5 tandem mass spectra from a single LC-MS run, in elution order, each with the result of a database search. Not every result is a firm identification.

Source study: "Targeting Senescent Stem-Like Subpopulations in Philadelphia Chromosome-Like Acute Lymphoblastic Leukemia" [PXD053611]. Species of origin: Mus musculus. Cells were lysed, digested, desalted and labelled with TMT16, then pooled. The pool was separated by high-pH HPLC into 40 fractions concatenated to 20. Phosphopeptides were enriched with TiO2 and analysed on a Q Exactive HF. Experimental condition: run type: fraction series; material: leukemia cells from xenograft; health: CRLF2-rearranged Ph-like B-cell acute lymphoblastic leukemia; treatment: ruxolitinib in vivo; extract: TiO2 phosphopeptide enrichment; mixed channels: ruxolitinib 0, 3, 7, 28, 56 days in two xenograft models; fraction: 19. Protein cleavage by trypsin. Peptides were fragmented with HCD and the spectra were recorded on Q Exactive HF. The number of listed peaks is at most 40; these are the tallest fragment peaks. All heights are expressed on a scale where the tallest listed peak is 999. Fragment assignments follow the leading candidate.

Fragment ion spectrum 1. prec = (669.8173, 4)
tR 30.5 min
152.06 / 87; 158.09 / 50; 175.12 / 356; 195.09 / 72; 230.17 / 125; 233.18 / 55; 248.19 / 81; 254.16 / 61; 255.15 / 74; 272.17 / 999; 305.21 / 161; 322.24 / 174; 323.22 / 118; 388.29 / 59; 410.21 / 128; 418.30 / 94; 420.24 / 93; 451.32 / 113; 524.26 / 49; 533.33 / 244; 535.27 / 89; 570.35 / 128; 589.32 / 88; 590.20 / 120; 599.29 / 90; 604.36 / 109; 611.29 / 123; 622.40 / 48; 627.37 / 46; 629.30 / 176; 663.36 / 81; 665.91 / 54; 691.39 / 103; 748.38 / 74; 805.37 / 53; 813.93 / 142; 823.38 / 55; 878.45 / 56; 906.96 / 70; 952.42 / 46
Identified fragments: -
Leading candidate: unassigned

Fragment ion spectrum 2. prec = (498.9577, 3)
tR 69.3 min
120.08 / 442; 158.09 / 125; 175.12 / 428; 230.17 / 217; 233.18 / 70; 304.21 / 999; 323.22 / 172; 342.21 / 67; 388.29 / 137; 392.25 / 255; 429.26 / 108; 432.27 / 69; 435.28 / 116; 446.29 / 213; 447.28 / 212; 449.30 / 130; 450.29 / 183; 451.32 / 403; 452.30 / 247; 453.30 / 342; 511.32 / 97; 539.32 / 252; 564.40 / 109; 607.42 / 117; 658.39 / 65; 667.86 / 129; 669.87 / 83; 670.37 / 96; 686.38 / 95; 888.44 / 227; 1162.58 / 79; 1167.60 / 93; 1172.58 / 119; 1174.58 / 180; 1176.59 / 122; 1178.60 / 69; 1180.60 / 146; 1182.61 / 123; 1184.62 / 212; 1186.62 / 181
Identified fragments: 175.12 y1 | 607.42 y2 | 304.21 y2^2+ | 392.25 b1 | 539.32 b2 | 686.38 b3 | 888.44 b5 | 158.09 y1-NH3 | 511.32 a2 | 658.39 a3 | 120.08 F immonium
Leading candidate: [+304.2071]-SFFSDK[+304.2071]R, probability 0.60

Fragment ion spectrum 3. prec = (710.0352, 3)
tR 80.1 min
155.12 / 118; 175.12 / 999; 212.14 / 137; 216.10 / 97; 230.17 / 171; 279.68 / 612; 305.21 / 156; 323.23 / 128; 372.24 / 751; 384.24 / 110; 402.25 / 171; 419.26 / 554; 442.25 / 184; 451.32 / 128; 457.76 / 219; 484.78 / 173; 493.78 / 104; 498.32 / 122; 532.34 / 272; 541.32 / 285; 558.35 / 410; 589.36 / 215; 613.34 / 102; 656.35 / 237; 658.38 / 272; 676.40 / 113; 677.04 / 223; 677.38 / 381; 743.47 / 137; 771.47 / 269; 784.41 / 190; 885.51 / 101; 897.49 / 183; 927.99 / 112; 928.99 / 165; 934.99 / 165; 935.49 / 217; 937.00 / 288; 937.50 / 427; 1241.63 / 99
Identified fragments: -
Leading candidate: unidentified

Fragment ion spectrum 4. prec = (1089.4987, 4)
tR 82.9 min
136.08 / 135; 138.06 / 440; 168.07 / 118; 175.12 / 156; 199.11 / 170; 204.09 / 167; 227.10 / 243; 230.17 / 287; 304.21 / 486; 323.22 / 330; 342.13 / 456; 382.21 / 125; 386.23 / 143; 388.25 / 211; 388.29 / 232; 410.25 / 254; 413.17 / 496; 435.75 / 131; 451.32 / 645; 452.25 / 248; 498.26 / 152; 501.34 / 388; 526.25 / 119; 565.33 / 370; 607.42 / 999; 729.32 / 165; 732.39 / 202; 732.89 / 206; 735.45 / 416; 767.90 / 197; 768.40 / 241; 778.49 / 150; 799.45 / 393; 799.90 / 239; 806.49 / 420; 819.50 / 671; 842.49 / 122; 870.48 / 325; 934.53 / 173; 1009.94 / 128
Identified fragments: -
Leading candidate: no peptide assigned

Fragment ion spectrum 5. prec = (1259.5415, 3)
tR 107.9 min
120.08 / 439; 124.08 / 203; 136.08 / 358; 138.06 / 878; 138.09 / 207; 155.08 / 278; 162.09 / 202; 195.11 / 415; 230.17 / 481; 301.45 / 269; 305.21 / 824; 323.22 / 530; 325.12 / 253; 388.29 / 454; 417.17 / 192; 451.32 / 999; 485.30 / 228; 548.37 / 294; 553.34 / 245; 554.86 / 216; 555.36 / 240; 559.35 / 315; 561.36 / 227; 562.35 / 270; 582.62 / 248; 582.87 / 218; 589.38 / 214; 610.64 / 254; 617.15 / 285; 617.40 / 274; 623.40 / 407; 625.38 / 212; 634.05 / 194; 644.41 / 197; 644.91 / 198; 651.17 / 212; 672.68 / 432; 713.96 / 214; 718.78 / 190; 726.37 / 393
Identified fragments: -
Leading candidate: not identified